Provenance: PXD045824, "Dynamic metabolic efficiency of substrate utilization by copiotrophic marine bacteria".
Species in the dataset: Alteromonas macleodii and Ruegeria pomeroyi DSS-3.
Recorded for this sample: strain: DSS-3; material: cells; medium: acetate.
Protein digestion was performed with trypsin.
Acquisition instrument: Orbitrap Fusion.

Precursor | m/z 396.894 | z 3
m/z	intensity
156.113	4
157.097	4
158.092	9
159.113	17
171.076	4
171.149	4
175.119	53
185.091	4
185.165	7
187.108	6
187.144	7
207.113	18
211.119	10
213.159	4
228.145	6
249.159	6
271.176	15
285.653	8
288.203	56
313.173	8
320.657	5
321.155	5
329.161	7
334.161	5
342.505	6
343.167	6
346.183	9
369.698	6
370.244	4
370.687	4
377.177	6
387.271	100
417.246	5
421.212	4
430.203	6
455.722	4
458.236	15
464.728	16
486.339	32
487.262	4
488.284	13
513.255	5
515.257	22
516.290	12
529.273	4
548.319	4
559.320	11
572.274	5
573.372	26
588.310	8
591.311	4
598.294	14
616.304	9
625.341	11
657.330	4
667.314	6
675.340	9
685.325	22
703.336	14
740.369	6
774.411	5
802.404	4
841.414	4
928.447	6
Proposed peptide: ARTEGTSVVLR
Assignment confidence: 0.99
Mods: none
Chemical formula: C49H89N17O17
Calculated mass: 1187.6622 Da
Share of listed intensity explained: 67%
Backbone bonds with an ion: 9 of 10
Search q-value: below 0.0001
Protein: Carboxyl-terminal protease family protein (SPO3812, Q5LLV9)
Precursor neutral mass: 1187.660 Da
Ion assignments: y_1-NH3 at 158.092; int SV-CO at 159.113; y_1 at 175.119; int VL-CO at 185.165; int SV at 187.108; b_2-NH3 at 211.119; int VL at 213.159; b_2 at 228.145; y_2-NH3 at 271.176; y_2 at 288.203; b_7-H2O++ at 343.167; y_3-NH3 at 370.244; y_3 at 387.271; b_4 at 458.236; y_4 at 486.339; a_5 at 487.262; b_5 at 515.257; y_10++ at 559.320; y_5 at 573.372; a_6 at 588.310; b_6-H2O at 598.294; b_6 at 616.304; a_7 at 675.340; b_7-H2O at 685.325; b_7 at 703.336; a_8 at 774.411; b_8 at 802.404
Probably mixed in: YPSTDHAELR (3+), giving y_3 at 417.246; y_4 at 488.284; y_5 at 625.341; y_6 at 740.369; y_7 at 841.414; y_8 at 928.447